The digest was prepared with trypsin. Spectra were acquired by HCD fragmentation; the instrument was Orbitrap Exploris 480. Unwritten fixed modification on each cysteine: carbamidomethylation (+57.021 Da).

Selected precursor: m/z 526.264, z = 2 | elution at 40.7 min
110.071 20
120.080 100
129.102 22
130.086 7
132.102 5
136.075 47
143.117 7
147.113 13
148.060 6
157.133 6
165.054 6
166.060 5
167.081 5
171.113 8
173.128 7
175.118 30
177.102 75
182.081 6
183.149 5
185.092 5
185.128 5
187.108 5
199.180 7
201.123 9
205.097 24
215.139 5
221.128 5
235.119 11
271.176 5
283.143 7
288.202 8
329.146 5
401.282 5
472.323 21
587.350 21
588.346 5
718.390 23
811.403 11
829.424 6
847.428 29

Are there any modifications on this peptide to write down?
No, there is none to report.

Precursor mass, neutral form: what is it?
Take the m/z, subtract 1.00728, multiply what remains by 2, and you get 1050.513 Da.

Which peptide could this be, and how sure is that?
GFEMDALIR, high, 99%

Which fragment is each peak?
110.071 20 n/a
120.080 100 imm(F)
129.102 22 n/a
130.086 7 n/a
132.102 5 n/a
136.075 47 n/a
143.117 7 n/a
147.113 13 n/a
148.060 6 n/a
157.133 6 int. AL-CO
165.054 6 n/a
166.060 5 n/a
167.081 5 n/a
171.113 8 n/a
173.128 7 n/a
175.118 30 y1
177.102 75 a2
182.081 6 n/a
183.149 5 n/a
185.092 5 n/a
185.128 5 int. AL
187.108 5 n/a
199.180 7 n/a
201.123 9 n/a
205.097 24 b2
215.139 5 n/a
221.128 5 n/a
235.119 11 n/a
271.176 5 y2-NH3
283.143 7 n/a
288.202 8 y2
329.146 5 n/a
401.282 5 y3
472.323 21 y4
587.350 21 y5
588.346 5 n/a
718.390 23 y6
811.403 11 n/a
829.424 6 y7-H2O
847.428 29 y7

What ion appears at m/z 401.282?
m/z 401.282 is identified as y3, representing the last 3 residues (LIR), charge 1+.

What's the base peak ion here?
For m/z 120.080, the assignment is imm(F): the immonium ion of phenylalanine.